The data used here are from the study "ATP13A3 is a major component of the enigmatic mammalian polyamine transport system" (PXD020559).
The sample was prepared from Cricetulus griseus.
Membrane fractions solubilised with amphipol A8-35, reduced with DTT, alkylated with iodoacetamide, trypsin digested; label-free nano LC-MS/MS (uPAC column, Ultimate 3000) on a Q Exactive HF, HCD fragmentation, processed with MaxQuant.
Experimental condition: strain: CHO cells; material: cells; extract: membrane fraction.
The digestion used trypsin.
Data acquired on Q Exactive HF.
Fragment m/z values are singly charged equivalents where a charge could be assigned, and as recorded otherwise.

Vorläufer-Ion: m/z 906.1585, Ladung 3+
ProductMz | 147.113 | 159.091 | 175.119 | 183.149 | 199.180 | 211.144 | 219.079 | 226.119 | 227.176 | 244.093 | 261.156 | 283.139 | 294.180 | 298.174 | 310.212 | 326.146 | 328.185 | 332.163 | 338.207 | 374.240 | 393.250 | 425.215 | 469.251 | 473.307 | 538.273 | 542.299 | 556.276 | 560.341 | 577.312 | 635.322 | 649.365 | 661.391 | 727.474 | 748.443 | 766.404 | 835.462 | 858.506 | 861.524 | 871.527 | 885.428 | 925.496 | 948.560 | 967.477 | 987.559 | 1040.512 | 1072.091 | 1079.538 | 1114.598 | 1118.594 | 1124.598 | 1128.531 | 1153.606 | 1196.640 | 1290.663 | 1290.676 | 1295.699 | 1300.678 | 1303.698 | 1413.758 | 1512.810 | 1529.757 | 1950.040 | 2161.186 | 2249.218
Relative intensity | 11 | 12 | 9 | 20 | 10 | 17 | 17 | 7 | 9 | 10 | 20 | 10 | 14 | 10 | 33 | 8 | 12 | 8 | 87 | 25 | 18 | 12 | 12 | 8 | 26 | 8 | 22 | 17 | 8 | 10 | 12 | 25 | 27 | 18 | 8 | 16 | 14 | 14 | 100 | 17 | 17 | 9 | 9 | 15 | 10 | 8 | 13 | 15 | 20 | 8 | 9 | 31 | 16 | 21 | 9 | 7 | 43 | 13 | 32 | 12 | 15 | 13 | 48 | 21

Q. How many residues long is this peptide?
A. Residue count: 25.

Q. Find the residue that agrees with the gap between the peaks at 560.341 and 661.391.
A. Subtraction gives 101.050, which matches the residue mass of threonine (T) (101.048).

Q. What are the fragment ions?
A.
* 147.113 = y1
* 183.149 = int. PL-CO
* 199.180 = int. LI-CO
* 211.144 = int. PL
* 219.079 = int. MS
* 227.176 = int. LI
* 244.093 = int. EN
* 261.156 = y2
* 298.174 = int. SPL
* 310.212 = a3
* 326.146 = int. TSH
* 332.163 = int. IMS
* 338.207 = b3
* 374.240 = y3
* 425.215 = int. TSHV
* 469.251 = b4
* 473.307 = y4
* 538.273 = b5-H2O
* 556.276 = b5
* 560.341 = y5
* 635.322 = b6-H2O
* 649.365 = int. PLITSH
* 661.391 = y6
* 766.404 = b7
* 871.527 = y8
* 1072.091 = y20-H2O++
* 1114.598 = y10
* 1124.598 = y21++
* 1300.678 = y12
* 1303.698 = b12
* 1413.758 = y13
* 1512.810 = y14
* 2161.186 = y20

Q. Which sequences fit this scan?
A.
- (-17.03)-QLIMSPLITSHVIGENEPLTSVLNK - firm

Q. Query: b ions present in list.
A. b3, b4, b5, b7 and b12.

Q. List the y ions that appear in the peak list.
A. y1, y2, y3, y4, y5, y6, y8, y10, y12, y13, y14, y20 and y21.